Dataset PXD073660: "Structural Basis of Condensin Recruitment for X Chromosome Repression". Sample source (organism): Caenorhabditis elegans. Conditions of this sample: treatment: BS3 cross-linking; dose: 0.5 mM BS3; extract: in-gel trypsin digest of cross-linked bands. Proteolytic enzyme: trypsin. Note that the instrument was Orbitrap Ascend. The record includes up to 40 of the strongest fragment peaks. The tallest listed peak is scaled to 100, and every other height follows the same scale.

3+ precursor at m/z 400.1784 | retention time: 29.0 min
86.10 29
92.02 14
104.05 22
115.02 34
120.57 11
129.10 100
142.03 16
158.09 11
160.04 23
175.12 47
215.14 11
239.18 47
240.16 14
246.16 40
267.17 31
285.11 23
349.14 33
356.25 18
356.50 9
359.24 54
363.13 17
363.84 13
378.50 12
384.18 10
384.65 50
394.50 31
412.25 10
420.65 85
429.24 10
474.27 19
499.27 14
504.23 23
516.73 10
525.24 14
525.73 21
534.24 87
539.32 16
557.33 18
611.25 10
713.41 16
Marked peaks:
* 86.10 = immonium L/I
* 104.05 = immonium M
* 158.09 = y1-NH3
* 175.12 = y1
* 246.16 = y2
* 356.50 = y9+++
* 359.24 = y3
* 394.50 = prec-NH3+++
* 474.27 = y4
* 525.24 = y9-H2O++
* 525.73 = y9-NH3++
* 534.24 = y9++
Candidate: MGQLEQDIAR with a calcium ion in place of two protons (+37.947 Da); the site is not settled (confidence 0.90)
Protein: Chromosome condensation protein dpy-27 (dpy-27, P48996); Position in protein: 925-934; Neutral mass: 1197.513 Da